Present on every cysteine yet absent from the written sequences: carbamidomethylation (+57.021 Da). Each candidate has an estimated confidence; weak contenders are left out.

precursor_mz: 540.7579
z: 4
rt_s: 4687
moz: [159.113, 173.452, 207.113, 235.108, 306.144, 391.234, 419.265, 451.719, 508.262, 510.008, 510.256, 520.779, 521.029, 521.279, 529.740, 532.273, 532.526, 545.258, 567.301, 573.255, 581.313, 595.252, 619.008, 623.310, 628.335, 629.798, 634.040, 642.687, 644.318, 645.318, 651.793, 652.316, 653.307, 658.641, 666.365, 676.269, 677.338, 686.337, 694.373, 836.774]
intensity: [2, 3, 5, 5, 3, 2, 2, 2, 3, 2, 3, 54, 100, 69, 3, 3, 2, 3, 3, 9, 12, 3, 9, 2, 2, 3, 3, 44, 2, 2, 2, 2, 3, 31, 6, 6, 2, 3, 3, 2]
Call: SVDKDPM(ox)LLSGTHVMEGS(fo)GR
Confidence: unlikely
Runners-up: SVDKDPM(ox)LLSGT(fo)HVMEGSGR (unlikely)
Peak assignments, assuming the first: y10^2 at 529.740, y11^2 at 573.255, y12^2 at 629.798, y13^2 at 686.337, y18^3 at 658.641, b5 at 545.258, b8^2 at 451.719, b9^2 at 508.262, y13-H2O^2 at 677.338, a2 at 159.113

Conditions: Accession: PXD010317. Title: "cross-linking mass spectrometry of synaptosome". The origin of the sample is Mus musculus. Cross-linking mass spectrometry with the MS-cleavable cross-linker DSSO was used to map protein-protein interactions and complex architecture in synaptosome and microsome fractions from mouse hippocampus and cerebellum. Each preparation was fractionated by strong cation exchange and the later, higher-charged fractions were analysed by LC-MS. Synaptosomes/microsomes isolated by sucrose-gradient centrifugation, cross-linked with 1 mM DSSO, reduced, alkylated, Lys-C/trypsin digested, SCX fractionated; C18 reversed-phase LC on Orbitrap with CID-MS2-MS3-ETD-MS2 acquisition. The sample: run type: fraction series; strain: C57BL/6; material: cerebellum; extract: synaptosome fraction; treatment: DSSO cross-linking; fraction: SCX fraction 18. Cleavage enzyme: trypsin. MS/MS on LTQ Orbitrap Elite, fragmentation by CID.